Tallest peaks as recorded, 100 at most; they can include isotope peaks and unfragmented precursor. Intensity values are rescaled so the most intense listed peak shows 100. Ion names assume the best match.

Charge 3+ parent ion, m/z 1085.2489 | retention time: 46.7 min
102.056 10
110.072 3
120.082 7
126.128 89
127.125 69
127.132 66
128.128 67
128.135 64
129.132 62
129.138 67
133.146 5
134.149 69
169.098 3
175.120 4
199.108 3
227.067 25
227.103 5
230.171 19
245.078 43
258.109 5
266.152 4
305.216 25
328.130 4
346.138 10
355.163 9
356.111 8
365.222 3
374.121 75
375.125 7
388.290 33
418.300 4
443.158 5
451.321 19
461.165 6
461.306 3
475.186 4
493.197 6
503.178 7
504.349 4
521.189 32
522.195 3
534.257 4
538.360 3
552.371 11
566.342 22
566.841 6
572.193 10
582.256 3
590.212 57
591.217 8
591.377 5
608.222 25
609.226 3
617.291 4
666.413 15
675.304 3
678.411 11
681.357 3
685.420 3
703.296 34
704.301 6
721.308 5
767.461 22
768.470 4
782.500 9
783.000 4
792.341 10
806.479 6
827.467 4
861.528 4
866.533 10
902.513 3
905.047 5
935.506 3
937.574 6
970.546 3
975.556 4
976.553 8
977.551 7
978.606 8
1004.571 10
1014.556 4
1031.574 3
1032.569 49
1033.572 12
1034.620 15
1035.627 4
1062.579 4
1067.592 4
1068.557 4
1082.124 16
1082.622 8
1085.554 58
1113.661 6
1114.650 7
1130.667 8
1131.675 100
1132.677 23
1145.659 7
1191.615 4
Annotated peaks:
451.321 → y1
552.371 → y2
666.413 → y3
767.461 → y4
866.533 → y5
937.574 → y6
1034.620 → y7
1131.675 → y8
566.342 → y8++
782.500 → y9++
861.528 → y11++
905.047 → y12++
1082.124 → y15++
245.078 → b2
374.121 → b3
521.189 → b4
608.222 → b5
721.308 → b6
792.341 → b7
1113.661 → y8-H2O
1114.650 → y8-NH3
227.067 → b2-H2O
356.111 → b3-H2O
503.178 → b4-H2O
590.212 → b5-H2O
703.296 → b6-H2O
102.056 → a1
493.197 → a4
169.098 → int(PA)
199.108 → int(PE-CO)
227.103 → int(PE)
258.109 → int(EQ)
266.152 → int(PPA)
355.163 → int(PEQ)
365.222 → int(PPAV)
504.349 → int(AK(tmtpro))
591.377 → int(SAK(tmtpro))
678.411 → int(SSAK(tmtpro))
120.082 → Imm-F
305.216 → whole tag
126.128 → reporter
127.125 → reporter
127.132 → reporter
128.128 → reporter
128.135 → reporter
129.132 → reporter
129.138 → reporter
133.146 → reporter
134.149 → reporter
375.125 → b3 isotope
522.195 → b4 isotope
566.841 → y8++ isotope
591.217 → b5-H2O isotope
609.226 → b5 isotope
704.301 → b6-H2O isotope
768.470 → y4 isotope
783.000 → y9++ isotope
1035.627 → y7 isotope
1082.622 → y15++ isotope
1132.677 → y8 isotope
Assignment: (ac)-SDEFSLADALPEQSSAK(tmtpro)PPAVTNTK(tmtpro) [99%]
Formula: C130[13C]14H231N31[15N]4O49; Calculated mass: 3252.7011 Da; Intensity explained: 79%; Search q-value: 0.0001; Species: Mus musculus; Measured neutral mass: 3252.725 Da

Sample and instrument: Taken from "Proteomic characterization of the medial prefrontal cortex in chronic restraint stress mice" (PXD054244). The analysed material came from Mus musculus. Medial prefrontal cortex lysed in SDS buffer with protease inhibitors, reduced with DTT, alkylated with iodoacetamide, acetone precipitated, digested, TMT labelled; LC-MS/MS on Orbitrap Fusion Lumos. Experimental condition: material: medial prefrontal cortex. The enzyme used for digestion was trypsin. The instrument used was Orbitrap Fusion Lumos.